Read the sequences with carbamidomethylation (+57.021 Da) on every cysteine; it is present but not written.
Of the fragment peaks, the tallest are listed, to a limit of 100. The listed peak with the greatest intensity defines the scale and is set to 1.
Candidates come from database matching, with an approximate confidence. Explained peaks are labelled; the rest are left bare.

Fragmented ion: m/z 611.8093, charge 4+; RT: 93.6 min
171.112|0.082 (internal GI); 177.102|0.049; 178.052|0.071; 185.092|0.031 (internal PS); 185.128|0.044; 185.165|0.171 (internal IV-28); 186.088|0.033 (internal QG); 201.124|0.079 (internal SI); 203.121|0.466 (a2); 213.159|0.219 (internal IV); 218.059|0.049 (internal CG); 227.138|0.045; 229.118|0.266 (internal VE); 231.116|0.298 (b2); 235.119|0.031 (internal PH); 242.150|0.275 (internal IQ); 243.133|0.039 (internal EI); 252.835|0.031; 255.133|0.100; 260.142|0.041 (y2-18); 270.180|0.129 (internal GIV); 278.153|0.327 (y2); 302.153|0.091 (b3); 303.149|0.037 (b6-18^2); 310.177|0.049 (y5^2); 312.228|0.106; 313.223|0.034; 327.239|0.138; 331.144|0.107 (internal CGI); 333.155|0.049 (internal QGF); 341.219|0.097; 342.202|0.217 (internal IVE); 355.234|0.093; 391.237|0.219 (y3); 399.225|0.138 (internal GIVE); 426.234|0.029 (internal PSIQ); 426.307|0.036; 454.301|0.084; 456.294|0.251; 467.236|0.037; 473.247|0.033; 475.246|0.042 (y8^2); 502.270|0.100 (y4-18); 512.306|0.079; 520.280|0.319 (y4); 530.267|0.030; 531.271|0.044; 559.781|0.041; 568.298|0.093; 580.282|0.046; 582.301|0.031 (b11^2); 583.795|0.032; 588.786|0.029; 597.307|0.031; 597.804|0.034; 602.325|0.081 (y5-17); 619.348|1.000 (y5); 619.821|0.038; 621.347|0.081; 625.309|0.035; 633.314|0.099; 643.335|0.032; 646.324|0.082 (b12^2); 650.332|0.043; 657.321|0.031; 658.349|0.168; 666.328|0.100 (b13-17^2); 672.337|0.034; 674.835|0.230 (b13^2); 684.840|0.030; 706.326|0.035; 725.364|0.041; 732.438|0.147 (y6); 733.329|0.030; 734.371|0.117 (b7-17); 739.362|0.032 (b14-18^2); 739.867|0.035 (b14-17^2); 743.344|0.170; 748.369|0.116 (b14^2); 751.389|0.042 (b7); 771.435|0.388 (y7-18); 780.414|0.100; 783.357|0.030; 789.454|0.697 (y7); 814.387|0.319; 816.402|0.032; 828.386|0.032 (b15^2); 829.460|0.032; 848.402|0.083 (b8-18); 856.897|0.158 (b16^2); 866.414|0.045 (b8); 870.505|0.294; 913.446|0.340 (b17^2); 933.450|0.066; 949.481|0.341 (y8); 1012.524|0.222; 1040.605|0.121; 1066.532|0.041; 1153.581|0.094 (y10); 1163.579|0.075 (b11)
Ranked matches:
1) VMAPHSKDPSIQGFCGIVEIMK - 0.99
Theoretical neutral mass: 2443.2062 Da
Precursor mass error: +0.8 ppm
Intensity explained: 68%
Backbone bonds with an ion: 14 of 21
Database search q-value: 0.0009
From protein: Vitellogenin (NEMVEDRAFT_v1g205229, A7S177)
Position in protein: 1020-1041
Precursor neutral mass: 2443.208 Da
Specificity: one end was not made by the enzyme
Order not fixed by the main ion series: V1-M2, P4-K7, P9-I11, M21-K22

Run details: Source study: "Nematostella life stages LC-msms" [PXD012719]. Sample: Nematostella vectensis. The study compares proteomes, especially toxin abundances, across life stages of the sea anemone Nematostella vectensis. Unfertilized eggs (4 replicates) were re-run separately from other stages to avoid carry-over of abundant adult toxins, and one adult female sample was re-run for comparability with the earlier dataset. Proteins were digested with trypsin. Fragmentation: HCD; instrument: Q Exactive.